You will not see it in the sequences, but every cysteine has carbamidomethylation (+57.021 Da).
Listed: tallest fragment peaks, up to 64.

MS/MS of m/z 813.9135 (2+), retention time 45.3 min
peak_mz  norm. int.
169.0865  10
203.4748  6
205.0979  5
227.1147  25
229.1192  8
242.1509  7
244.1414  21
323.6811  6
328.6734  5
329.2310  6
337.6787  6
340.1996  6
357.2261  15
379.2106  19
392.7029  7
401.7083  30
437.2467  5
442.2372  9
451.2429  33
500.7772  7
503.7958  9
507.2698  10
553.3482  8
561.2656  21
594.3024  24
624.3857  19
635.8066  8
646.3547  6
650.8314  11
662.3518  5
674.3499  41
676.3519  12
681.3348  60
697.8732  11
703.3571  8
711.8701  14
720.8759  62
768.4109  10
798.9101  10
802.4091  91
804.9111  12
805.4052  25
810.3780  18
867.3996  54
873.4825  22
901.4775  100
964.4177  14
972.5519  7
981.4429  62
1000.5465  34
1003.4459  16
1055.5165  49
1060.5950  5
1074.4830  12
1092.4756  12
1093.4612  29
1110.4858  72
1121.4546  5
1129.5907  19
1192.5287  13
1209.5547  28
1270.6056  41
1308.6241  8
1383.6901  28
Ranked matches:
#1 SRLPVAPREACNAW [99%]
Calculated mass: 1625.8096 Da; Precursor error: +1.7 ppm; Bonds covered: 7 of 13; Taxon: Homo sapiens; Neutral mass: 1625.812 Da; Order taken from the database: S1-R2, P4-V5, P7-E9, A10-N12
Fragment matches:
mz,ion
205.0979,y1
227.1147,b2-NH3
244.1414,b2
329.2310,a3
340.1996,b3-NH3
357.2261,b3
503.7958,b9++
553.3482,b5
624.3857,b6
635.8066,y11++
676.3519,b12++
703.3571,b13-NH3++
711.8701,b13++
804.9111,prec-H2O++
805.4052,prec-NH3++
1003.4459,y8
1060.5950,b10-NH3
1074.4830,y9
1270.6056,y11
1383.6901,y12

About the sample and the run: The sample derives from Homo sapiens. Experimental condition: method: Orbitrap Fusion Lumos, chymotrypsin digest, EThcD. The protease here was chymotrypsin. Ions fragmented via HCD.